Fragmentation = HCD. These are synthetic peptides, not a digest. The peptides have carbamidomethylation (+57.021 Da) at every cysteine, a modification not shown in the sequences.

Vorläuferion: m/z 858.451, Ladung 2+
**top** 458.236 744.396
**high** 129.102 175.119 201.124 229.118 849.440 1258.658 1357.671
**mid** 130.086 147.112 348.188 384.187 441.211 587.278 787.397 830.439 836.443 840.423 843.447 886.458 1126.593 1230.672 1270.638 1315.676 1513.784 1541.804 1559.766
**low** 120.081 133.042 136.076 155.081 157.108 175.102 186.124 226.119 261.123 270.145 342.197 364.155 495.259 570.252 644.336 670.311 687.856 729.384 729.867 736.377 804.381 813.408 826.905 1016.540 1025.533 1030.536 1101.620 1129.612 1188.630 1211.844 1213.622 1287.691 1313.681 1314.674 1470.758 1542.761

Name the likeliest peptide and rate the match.
VELSGSTRVSLEGPER (high, 99%)

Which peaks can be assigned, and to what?
458.236 y4, 744.396 y14^2, 849.440 prec-H2O^2, 229.118 b2, 175.119 y1, 1258.658 b12, 201.124 a2, 1357.671 y13-NH3, 886.458 y8, 1230.672 a12, 1541.804 b15, 441.211 y4-NH3, 1270.638 y12-NH3, 787.397 y7, 1315.676 b13, 587.278 y5, 1513.784 a15, 830.439 b8, 1126.593 y10-NH3, 384.187 y3-NH3, 644.336 y12^2, 1470.758 y14-NH3, 1025.533 y9-NH3, 687.856 y13^2, 570.252 y5-NH3, 155.081 int GP, 1213.622 y11-NH3, 1287.691 y12, 1129.612 b11, 157.108 y1-H2O, 1101.620 a11, 813.408 b8-NH3, 1016.540 b10, 342.197 b3

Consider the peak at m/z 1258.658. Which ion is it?
m/z 1258.658: b12, the first 12 residues (VELSGSTRVSLE), charge 1+.

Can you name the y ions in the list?
y1, y4, y5, y7, y8, y12, y13 and y14.